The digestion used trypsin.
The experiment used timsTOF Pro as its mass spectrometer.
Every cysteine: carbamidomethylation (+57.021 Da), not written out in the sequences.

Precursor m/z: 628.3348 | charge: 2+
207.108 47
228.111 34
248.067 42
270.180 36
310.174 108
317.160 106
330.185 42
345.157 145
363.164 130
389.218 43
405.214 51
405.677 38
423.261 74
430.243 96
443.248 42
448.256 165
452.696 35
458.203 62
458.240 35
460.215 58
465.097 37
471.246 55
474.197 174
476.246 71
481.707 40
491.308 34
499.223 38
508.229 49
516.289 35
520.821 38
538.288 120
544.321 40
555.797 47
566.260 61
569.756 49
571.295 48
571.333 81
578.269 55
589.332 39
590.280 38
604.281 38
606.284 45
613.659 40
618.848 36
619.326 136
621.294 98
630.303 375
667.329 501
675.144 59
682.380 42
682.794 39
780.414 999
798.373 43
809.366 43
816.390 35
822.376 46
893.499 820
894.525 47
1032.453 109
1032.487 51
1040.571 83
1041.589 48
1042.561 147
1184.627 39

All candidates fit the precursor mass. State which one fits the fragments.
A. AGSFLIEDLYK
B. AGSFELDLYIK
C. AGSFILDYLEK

The answer is A.

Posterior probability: 0.99
Ion assignments:
y2 310.174
y3 423.261
y4 538.288
y5 667.329
y6 780.414
y7 893.499
y8 1040.571
y10 1184.627
b4 363.164
b5 476.246
b6 589.332
y9-NH3(2+) 555.797
b4-H2O 345.157
b5-H2O 458.240
b6-H2O 571.333
a5 448.256
prec-H2O(2+) 619.326
int GSFL 405.214
int LIED 471.246